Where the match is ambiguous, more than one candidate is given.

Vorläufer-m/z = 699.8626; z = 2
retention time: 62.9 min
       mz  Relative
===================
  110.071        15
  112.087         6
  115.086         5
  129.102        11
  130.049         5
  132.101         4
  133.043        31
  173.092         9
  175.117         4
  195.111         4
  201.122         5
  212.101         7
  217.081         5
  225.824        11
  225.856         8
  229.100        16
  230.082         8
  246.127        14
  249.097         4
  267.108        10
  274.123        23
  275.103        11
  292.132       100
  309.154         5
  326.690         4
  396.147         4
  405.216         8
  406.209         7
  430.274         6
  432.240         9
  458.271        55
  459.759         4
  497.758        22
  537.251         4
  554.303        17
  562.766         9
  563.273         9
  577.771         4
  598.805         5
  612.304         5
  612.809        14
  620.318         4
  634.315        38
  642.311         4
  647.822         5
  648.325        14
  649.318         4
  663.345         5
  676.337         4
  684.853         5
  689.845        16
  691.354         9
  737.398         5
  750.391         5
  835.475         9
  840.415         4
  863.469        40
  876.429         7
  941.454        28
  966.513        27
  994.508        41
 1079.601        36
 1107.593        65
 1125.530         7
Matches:
  LSTRPPPNMIC[Carbamidomethyl]L, firm
Backbone bonds with an ion: 7 of 11; Protein match: Bromodomain-containing protein 7 (BRD7, Q9NPI1); Position in protein: 564-575; Observed mass: 1397.711 Da; Cleavage: one end was not made by the enzyme; Order taken from the database: L1-S2, T3-R4, P7-N8
Peak identities: 112.087: immonium R-NH3; 132.101: y1; 133.043: immonium C(cam); 195.111: internal PP; 201.122: b2; 212.101: internal PN; 274.123: y2-H2O; 292.132: y2; 309.154: internal PPN; 326.690: b6²⁺; 405.216: y3; 406.209: internal PPPN; 430.274: a4; 432.240: b8²⁺; 458.271: b4; 497.758: b9²⁺; 554.303: b10²⁺; 634.315: b11²⁺; 691.354: p-NH3²⁺; 835.475: a8; 863.469: b8; 941.454: y8; 966.513: a9; 994.508: b9; 1079.601: a10; 1107.593: b10

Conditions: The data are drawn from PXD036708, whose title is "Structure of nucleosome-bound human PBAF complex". The sample under study is from Homo sapiens. The protease here was trypsin. The spectra come from Q Exactive, and fragmentation was by HCD.